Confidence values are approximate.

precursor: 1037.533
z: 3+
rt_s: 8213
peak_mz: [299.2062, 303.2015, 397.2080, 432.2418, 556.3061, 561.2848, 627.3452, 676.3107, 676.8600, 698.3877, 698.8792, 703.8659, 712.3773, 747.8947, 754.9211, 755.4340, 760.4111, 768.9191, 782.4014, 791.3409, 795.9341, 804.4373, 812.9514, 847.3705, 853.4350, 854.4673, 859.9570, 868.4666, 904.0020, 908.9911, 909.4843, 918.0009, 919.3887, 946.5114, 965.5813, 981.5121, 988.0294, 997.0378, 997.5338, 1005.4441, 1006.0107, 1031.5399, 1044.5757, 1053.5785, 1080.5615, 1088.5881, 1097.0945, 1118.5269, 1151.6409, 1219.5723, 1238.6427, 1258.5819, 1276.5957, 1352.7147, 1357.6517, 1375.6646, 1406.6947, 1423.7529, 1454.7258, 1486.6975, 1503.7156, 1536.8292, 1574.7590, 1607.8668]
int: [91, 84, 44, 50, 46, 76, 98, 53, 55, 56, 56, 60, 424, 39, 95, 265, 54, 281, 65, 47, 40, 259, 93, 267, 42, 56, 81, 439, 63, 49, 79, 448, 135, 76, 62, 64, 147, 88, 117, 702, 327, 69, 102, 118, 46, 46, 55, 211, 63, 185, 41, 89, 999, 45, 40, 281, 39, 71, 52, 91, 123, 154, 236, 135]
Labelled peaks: {"303.2015": "y3", "432.2418": "y4", "561.2848": "y5", "676.3107": "y6", "847.3705": "y8", "1005.4441": "y10", "1118.5269": "y11", "1219.5723": "y12", "1276.5957": "y13", "1375.6646": "y14", "1503.7156": "y15", "1574.7590": "y16", "1406.6947": "y28++", "299.2062": "b2", "556.3061": "b4", "627.3452": "b5", "755.4340": "b6", "965.5813": "b8", "1151.6409": "b10", "1352.7147": "b12", "676.8600": "b12++", "1423.7529": "b13", "712.3773": "b13++", "1536.8292": "b14", "768.9191": "b14++", "1607.8668": "b15", "804.4373": "b15++", "868.4666": "b16++", "918.0009": "b17++", "946.5114": "b18++", "997.0378": "b19++", "1053.5785": "b20++", "1097.0945": "b21++", "1258.5819": "y13-H2O", "1357.6517": "y14-H2O", "1486.6975": "y15-NH3", "703.8659": "b13-NH3++", "760.4111": "b14-NH3++", "859.9570": "b16-NH3++", "908.9911": "b17-H2O++", "909.4843": "b17-NH3++", "988.0294": "b19-H2O++", "1044.5757": "b20-H2O++", "1088.5881": "b21-NH3++", "397.2080": "internal PIAD", "997.5338": "b19++ isotope"}
Possible sequences:
1. IK[+57.0215]EQAKPIADSNAIAQVGTISAGNDEEVGK [low]
2. [+57.0215]-IKEQAKPIADSNAIAQVGTISAGNDEEVGK [very low]

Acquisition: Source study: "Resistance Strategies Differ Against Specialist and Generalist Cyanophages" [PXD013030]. Experimental condition: organism: Synechococcus; treatment: cyanophage infection. Peptides were produced with trypsin as the protease. Spectra were acquired by HCD fragmentation; the instrument was Q Exactive.